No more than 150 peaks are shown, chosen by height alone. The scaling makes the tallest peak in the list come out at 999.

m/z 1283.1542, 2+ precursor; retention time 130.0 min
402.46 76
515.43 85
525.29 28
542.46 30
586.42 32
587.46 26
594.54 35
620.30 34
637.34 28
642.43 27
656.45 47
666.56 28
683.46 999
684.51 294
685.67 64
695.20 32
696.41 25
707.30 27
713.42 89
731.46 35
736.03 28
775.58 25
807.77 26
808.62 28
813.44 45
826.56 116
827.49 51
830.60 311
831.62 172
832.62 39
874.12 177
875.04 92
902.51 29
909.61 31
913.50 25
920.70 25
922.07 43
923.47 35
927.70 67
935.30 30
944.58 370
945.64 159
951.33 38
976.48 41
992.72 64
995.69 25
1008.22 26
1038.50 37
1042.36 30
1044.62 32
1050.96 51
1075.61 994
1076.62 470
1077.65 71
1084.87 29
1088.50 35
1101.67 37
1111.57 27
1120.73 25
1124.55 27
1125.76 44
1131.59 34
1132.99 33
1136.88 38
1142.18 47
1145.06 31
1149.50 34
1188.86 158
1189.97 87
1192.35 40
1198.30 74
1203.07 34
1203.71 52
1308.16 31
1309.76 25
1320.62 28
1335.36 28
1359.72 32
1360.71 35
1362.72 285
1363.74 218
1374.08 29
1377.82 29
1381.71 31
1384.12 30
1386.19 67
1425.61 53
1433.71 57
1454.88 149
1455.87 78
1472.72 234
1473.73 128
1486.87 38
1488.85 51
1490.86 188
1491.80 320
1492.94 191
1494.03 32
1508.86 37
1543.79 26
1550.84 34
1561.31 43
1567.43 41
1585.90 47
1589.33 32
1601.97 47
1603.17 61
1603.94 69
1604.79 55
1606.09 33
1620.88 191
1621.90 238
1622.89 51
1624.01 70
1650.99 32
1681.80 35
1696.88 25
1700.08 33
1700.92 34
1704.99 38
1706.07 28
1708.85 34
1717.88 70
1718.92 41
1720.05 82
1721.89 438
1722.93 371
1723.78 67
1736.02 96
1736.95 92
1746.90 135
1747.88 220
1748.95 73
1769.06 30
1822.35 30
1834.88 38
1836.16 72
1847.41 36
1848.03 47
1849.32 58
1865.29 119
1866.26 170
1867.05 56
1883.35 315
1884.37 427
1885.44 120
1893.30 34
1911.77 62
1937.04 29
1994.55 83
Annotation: [(402.46, "y3"), (515.43, "y4"), (586.42, "y5"), (666.56, "y6-NH3"), (683.46, "y6"), (684.51, "y6 isotope"), (713.42, "b8-H2O"), (731.46, "b8"), (826.56, "b9-H2O"), (830.60, "y7"), (831.62, "y7 isotope"), (944.58, "y8"), (1075.61, "y9"), (1076.62, "y9 isotope"), (1188.86, "y10"), (1189.97, "y10 isotope"), (1203.71, "b12"), (1359.72, "b14-H2O"), (1362.72, "y12"), (1363.74, "y12 isotope"), (1377.82, "b14"), (1472.72, "b15-H2O"), (1473.73, "b15-H2O isotope"), (1490.86, "b15"), (1491.80, "y13"), (1492.94, "y13 isotope"), (1620.88, "y14"), (1621.90, "b16"), (1622.89, "b16 isotope"), (1717.88, "b17-H2O"), (1721.89, "y15"), (1722.93, "y15 isotope"), (1736.02, "b17"), (1736.95, "b17 isotope")]
Plausible peptides:
1) AVLSDSGTITEESSIMNFPALNIR - 99%
Mods: none
Molecular formula: C110H181N29O39S
Precursor mass error: +5.7 ppm
Backbone bonds with an ion: 13 of 23
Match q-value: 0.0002
Protein match: Capsular polysaccharide synthesis enzyme Cap5G (capG, Q6MME0)
Position in protein: 277-300
Protein's organism: Bdellovibrio bacteriovorus
Measured neutral mass: 2564.294 Da
Order not shown by the fragments: A1-T8, N22-R24

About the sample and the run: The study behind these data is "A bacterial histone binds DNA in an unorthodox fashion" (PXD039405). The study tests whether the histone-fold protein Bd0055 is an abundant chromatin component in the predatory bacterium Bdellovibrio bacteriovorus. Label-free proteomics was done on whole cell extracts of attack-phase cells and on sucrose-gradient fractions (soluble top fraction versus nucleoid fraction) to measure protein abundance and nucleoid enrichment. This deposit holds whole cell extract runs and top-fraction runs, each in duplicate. Sample details: organism: Bdellovibrio bacteriovorus; material: cells; extract: sucrose gradient top fraction (soluble cytosolic proteins); method: LTQ Orbitrap Velos, CID, 120 min stepped gradient. Protein digestion was performed with trypsin. Fragmented by CID. Fragment tolerance: 0.5 m/z.